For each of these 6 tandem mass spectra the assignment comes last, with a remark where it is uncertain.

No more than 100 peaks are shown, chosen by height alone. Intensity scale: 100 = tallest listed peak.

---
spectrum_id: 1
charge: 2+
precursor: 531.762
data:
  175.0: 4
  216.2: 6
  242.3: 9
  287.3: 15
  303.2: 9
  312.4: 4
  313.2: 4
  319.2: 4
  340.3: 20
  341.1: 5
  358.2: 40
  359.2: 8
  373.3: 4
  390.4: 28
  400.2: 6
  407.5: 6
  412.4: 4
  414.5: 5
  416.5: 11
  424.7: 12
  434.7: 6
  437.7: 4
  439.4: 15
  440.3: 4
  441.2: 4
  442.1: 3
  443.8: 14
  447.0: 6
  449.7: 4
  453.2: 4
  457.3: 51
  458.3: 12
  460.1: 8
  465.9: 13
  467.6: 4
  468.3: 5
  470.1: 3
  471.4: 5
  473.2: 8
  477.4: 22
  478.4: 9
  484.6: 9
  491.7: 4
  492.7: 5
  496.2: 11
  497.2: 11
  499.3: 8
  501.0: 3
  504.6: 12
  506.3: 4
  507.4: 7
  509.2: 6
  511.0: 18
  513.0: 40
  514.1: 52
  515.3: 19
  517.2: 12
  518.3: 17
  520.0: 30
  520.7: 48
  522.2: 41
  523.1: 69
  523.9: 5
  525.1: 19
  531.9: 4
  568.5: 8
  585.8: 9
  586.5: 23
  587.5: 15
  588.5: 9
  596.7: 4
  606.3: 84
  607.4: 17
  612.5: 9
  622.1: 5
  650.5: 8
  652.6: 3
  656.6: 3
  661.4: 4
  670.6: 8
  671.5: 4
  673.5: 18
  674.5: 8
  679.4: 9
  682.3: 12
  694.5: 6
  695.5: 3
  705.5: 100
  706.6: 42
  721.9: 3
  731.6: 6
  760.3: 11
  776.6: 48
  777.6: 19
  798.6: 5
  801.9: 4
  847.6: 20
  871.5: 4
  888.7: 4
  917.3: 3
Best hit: SGAAAVESSQR
Estimated confidence: very high, 99%
Monoisotopic mass: 1061.5102 Da
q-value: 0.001
Specificity: one end was not made by the enzyme
Peak assignments: b3 216.2, b4 287.3, y2 303.2, b5-H2O 340.3, b5 358.2, b5 iso1 359.2, y3-NH3 373.3, y3 390.4, y8^2 424.7, b6-H2O 439.4, b6-H2O iso1 440.3, b6 457.3, b6 iso1 458.3, y4 477.4, y4 iso1 478.4, p-H2O^2 523.1, b7-H2O 568.5, b7 586.5, y5 606.3, y5 iso1 607.4, b8 673.5, b8 iso1 674.5, y6 705.5, y6 iso1 706.6, b9 760.3, y7 776.6, y7 iso1 777.6, y8 847.6, b10-NH3 871.5

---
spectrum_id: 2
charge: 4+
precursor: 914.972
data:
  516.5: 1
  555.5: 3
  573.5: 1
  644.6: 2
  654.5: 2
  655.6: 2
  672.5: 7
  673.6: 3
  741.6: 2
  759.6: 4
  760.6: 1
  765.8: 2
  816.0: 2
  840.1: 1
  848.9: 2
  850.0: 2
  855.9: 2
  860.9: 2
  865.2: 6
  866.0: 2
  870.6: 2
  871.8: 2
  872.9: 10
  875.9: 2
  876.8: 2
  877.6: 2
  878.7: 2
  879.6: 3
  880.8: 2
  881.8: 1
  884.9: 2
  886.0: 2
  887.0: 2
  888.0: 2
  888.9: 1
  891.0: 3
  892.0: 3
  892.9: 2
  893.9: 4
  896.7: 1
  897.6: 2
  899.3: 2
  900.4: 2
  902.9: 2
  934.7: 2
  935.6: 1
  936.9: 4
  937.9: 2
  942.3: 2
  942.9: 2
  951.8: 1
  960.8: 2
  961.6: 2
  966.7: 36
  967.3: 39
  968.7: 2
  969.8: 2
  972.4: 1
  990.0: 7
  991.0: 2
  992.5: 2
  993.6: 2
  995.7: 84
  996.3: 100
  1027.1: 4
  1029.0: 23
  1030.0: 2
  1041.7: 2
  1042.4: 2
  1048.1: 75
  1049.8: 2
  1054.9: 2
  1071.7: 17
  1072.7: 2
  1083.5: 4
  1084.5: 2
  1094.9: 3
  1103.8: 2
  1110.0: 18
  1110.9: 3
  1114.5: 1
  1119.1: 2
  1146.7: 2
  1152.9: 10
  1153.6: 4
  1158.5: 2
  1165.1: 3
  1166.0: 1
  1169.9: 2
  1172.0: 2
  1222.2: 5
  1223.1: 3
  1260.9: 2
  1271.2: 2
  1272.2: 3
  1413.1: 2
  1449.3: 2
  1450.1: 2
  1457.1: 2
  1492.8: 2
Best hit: SLEDAGVSPEEVNYIN(deam)AHATSTVVGDLAEINAIKK via the M+1 peak
Estimated confidence: low, 45%
Alternative assignments: SLEDAGVSPEEVNYINAHATSTVVGDLAEIN(deam)AIKK via the M+1 peak (low, 40%)
Peak assignments (first sequence): y27^3 966.7, b10-H2O 967.3, y28^3 995.7, y20^2 1027.1, y29^3 1029.0, y31^3 1071.7, y21^2 1083.5, y32^3 1110.0, y33^3 1152.9, y11-H2O 1153.6, y22^2 1165.1, y23^2 1222.2

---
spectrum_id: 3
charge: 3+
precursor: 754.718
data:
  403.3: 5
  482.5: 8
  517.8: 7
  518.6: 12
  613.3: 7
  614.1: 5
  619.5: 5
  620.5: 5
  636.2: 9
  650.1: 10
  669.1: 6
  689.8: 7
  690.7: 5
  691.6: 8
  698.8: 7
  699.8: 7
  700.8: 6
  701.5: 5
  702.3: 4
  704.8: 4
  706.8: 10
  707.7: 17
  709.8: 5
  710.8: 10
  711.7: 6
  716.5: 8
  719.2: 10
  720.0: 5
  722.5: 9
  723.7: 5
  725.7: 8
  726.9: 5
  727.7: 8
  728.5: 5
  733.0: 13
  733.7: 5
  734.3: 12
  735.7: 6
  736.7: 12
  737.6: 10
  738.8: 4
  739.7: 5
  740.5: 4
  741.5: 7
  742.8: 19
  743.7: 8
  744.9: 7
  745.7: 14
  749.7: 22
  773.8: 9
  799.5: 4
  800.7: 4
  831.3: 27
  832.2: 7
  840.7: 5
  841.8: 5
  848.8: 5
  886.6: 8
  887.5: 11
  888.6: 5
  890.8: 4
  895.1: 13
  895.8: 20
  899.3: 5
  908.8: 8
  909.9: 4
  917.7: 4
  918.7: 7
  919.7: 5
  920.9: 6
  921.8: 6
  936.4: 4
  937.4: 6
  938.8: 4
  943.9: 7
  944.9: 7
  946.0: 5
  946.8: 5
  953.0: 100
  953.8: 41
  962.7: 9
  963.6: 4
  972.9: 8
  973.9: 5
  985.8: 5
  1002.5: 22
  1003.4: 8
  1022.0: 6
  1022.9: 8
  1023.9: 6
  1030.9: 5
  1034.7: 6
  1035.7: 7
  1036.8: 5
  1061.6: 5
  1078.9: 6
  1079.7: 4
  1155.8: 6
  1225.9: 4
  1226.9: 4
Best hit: SGNVDQDM(ox)QSVVHVPGLPPLR via the M+1 peak
Estimated confidence: high, 85%
Alternative assignments: SGNVDQDM(ox)Q(deam)SVVHVPGLPPLR (very low, 10%)
A deamidated peptide is hard to tell from a heavier isotope of the unmodified one.
Monoisotopic mass: 2260.1270 Da
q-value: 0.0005
Peak assignments (first sequence): y4 482.5, y12^2 636.2, b13^2 707.7, y20^3 725.7, y7 749.7, y14^2 773.8, y15^2 or y8-NH3 831.3, y16^2 895.1, y17^2 953.0

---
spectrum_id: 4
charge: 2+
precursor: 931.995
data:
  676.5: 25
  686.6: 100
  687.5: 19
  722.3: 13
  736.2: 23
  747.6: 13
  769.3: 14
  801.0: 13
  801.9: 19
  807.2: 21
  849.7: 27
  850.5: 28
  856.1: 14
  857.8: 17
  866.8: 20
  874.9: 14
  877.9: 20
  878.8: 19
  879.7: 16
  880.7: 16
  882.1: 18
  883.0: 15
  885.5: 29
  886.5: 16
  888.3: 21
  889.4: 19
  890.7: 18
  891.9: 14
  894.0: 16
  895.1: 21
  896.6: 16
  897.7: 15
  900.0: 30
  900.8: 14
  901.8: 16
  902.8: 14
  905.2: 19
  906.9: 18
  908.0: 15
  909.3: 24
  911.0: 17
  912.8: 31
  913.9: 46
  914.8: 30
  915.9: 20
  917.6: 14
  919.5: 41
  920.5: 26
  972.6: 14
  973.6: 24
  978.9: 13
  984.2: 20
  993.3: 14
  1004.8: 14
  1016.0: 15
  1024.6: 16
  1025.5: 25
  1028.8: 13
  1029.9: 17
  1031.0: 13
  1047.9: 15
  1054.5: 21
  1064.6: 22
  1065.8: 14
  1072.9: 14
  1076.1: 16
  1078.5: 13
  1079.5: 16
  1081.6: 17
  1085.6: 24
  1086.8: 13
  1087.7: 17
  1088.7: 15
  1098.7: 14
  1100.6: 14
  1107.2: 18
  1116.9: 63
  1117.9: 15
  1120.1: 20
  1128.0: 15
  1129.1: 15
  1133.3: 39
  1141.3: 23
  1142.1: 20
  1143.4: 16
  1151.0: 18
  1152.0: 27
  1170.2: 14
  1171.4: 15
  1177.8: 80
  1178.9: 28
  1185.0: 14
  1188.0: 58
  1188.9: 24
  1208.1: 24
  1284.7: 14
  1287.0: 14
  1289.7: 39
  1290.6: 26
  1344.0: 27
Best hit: W(diox)AMVGVAGM(ox)LIPEVLTK
Estimated confidence: moderate, 70%
Alternative assignments: WAM(diox)VGVAGM(ox)LIPEVLTK (very low, 15%)
The site of the modification is ambiguous.
Peak assignments (first sequence): b6 676.5, y6 686.6, y6 iso1 687.5, b7 747.6, y8 912.8, b10 1064.6, b10 iso1 1065.8, y10 1116.9, y10 iso1 1117.9, b11 1177.8, b11 iso1 1178.9, y11 1188.0, y11 iso1 1188.9, y12 1287.0, y13 1344.0

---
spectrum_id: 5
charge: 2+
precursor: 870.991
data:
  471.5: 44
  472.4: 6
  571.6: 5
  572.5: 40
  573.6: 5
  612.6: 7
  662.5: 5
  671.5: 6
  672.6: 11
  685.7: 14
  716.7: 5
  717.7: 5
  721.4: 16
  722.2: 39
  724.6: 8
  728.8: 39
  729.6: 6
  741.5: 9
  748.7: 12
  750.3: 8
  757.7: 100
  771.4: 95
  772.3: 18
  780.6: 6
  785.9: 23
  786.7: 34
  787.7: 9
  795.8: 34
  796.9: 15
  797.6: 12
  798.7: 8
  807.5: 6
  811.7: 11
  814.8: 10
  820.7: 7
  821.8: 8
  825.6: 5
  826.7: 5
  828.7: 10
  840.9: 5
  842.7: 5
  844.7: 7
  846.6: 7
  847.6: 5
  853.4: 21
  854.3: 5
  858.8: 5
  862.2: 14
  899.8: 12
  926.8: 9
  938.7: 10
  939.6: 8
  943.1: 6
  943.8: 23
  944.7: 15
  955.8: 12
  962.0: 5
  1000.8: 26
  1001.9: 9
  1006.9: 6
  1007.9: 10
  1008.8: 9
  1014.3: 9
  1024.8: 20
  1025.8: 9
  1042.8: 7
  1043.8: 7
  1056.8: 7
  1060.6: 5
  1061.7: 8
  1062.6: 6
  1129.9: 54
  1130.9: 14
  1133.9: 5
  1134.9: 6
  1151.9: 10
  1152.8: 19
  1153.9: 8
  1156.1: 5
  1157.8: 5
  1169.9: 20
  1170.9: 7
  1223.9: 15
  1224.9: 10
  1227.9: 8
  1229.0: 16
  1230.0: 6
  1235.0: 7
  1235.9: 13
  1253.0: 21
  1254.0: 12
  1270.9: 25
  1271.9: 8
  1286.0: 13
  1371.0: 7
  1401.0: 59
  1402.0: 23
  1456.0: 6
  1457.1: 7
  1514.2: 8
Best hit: ININ(deam)GVETLTLTPLNK
Estimated confidence: high, 95%
Monoisotopic mass: 1739.9669 Da
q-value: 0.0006
Peak assignments: y4 471.5, y4 iso1 472.4, y5 572.5, y5 iso1 573.6, b6 612.6, y6 685.7, b7-NH3 724.6, b7 741.5, y14^2 757.7, y7 786.7, y7 iso1 787.7, y15^2 814.8, b8-NH3 825.6, b8 842.7, p-H2O^2 862.2, y8 899.8, b9-NH3 938.7, b9 955.8, y9 1000.8, y9 iso1 1001.9, b10 1056.8, y10 1129.9, y10 iso1 1130.9, b11-H2O 1151.9, b11-NH3 1152.8, b11-NH3 iso1 1153.9, b11 1169.9, b11 iso1 1170.9, y11 1229.0, y11 iso1 1230.0, b12-H2O 1253.0, b12-H2O iso1 1254.0, b12 1270.9, b12 iso1 1271.9, y12 1286.0, y13 1401.0, y13 iso1 1402.0, y14 1514.2

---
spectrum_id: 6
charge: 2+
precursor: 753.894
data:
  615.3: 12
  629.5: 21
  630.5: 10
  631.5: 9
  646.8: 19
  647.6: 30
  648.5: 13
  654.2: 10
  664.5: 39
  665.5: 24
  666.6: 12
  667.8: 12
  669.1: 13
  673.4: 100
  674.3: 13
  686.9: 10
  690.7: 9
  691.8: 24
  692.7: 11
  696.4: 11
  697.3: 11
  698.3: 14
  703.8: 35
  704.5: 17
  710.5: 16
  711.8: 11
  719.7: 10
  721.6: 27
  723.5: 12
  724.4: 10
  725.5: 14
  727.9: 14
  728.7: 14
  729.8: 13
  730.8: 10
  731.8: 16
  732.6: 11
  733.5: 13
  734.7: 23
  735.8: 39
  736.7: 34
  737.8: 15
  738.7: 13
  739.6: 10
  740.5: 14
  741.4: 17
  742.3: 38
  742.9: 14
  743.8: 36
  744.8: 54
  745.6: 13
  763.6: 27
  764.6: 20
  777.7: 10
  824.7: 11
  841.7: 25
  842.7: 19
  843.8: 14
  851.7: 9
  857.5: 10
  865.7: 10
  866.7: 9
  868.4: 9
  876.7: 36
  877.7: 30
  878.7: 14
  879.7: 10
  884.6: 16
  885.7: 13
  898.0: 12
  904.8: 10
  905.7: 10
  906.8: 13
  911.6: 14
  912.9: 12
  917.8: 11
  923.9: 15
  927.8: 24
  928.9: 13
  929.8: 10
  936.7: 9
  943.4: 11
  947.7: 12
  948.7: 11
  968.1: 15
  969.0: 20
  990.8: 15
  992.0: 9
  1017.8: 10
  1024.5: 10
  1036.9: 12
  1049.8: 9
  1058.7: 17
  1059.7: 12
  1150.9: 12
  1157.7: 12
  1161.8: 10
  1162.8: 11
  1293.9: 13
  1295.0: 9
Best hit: LVMGDIIVSMN(deam)GQK via the M+1 peak
Estimated confidence: low, 45%
Alternative assignments: LVMGDIIVSMNGQK via the M+2 peak (low, 40%)
A deamidated peptide is hard to tell from a heavier isotope of the unmodified one.
Protein match: PDZ domain-containing protein (SELMODRAFT_149210, D8RRH5)
Residues: 296-309
Peak assignments (first sequence): b6 629.5, b6 iso1 630.5, y12^2 647.6, p-H2O^2 744.8, b8 841.7, y9 990.8, y9 iso1 992.0, y11 1162.8, y12 1293.9, y12 iso1 1295.0

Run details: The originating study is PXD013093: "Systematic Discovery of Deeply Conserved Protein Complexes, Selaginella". Derived from Selaginella moellendorffii. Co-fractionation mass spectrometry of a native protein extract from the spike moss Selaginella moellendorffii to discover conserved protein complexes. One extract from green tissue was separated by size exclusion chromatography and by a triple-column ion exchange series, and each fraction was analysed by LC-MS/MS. For digestion, trypsin was used. Run on Orbitrap Fusion Lumos. Expect fragment mass errors of up to 0.5 m/z.